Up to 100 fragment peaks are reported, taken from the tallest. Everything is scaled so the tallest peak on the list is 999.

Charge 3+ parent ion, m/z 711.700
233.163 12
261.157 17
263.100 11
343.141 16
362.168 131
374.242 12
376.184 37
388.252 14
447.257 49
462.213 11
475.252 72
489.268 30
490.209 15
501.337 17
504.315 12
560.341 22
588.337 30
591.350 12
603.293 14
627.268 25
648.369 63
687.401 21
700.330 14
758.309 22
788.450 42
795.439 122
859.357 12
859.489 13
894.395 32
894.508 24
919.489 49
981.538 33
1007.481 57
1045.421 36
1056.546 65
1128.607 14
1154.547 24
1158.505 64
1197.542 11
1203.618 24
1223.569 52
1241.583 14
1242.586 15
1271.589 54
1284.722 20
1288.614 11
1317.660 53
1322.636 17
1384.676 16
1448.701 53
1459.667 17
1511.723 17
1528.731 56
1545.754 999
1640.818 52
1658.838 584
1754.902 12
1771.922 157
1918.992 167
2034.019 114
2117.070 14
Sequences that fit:
1) VDFILPMNFHMTGELLQK	0.99
Modifications: none
Formula: C98H153N23O26S2
Theoretical neutral mass: 2132.0799 Da
Protein: Serine protease inhibitor Kazal-type 8 (Spink8, Q09TK9)
Protein positions: 22-39
Order not shown by the fragments: G13-E14, L16-K18
Marked peaks: y3 (388.252) | y4 (501.337) | y6 (687.401) | y7 (788.450) | y8 (919.489) | y9 (1056.546) | y10 (1203.618) | y11 (1317.660) | y12 (1448.701) | y13 (1545.754) | y14 (1658.838) | y15 (1771.922) | y16 (1918.992) | y17 (2034.019) | b3 (362.168) | b4 (475.252) | b5 (588.337) | y13-NH3 (1528.731) | y14-H2O (1640.818) | y15-NH3 (1754.902) | a4 (447.257) | a5 (560.341) | int(FI-CO) (233.163) | int(FI) (261.157) | int(DF) (263.100) | int(PMN) (343.141) | int(FIL) (374.242) | int(DFI) (376.184) | int(DFIL) (489.268) | int(PMNF) (490.209) | int(PMNFH) (627.268) | int(PMNFHM) (758.309)

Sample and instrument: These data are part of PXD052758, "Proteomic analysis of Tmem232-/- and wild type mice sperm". Sampled organism(s): Mus musculus. Experimental condition: material: sperm from caudal epididymis; time: 8 weeks old; multiplexed genotypes: Tmem232 knockout and wild type. Peptides were produced with trypsin as the protease. The measurements were made on timsTOF Pro. Processing: isotope clusters collapsed and converted to charge 1; other peaks left as measured.